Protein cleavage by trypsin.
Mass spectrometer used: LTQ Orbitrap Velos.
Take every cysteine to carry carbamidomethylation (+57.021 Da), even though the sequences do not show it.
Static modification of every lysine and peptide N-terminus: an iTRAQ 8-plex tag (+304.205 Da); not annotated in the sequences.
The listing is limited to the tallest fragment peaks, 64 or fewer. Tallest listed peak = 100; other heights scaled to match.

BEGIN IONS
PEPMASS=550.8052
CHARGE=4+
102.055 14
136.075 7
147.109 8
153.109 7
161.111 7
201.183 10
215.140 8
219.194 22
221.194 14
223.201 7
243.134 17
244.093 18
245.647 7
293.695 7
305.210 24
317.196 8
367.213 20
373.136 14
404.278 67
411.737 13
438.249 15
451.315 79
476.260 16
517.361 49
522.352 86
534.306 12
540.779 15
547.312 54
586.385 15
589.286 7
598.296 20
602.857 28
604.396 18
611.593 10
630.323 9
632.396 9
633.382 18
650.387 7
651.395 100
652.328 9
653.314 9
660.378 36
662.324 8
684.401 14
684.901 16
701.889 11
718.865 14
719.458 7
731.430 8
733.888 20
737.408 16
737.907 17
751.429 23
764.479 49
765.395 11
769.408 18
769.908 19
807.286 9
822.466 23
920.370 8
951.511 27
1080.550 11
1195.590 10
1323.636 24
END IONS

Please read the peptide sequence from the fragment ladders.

The uncharged mass of the precursor at m/z 550.8052 (4+) is 2199.192 Da.

The y-ion series, read from the C-terminus, with a start of 19.018 (water plus a proton):
y1 451.315: +432.297 = K(+304.21)
y2 522.352: +71.037 = A
y3 651.395: +129.043 = E
y4 764.479: +113.084 = L/I
From the final y ion to the full peptide (MH+): 1435.72 = an unassigned stretch

b series, N-terminal residue first, counted from a proton (1.007):
b1 404.278: +403.271 = V with the terminal +304.21
b2 517.361: +113.083 = L/I
b3 604.396: +87.035 = S
b4 751.429: +147.033 = M(+15.99)
b5 822.466: +71.037 = A
b6 951.511: +129.045 = E
b7 1080.550: +129.039 = E
b8 1195.590: +115.040 = D
b9 1323.636: +128.046 = Q

Between the cleavages of b 1323.636 and y 764.479, by the precursor mass: 113.09 = L/I

The matched peptide reads VLSM[Oxidation]AEEDQILEAK and has a calculated mass of 2199.192 Da. Note that the steps do not separate L from I.

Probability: 99%
Annotation:
immonium E 102.055
int LE-28 215.140
int LE 243.134
int DQ 244.093
tag ion 305.210
y3-18^2+ 317.196
int EDQ 373.136
b1 404.278
y1 451.315
b2 517.361
y2 522.352
b3-18 586.385
b3 604.396
y3-18 633.382
y3 651.395
b4 751.429
y4 764.479
b5 822.466
b6 951.511
b7 1080.550
b8 1195.590
b9 1323.636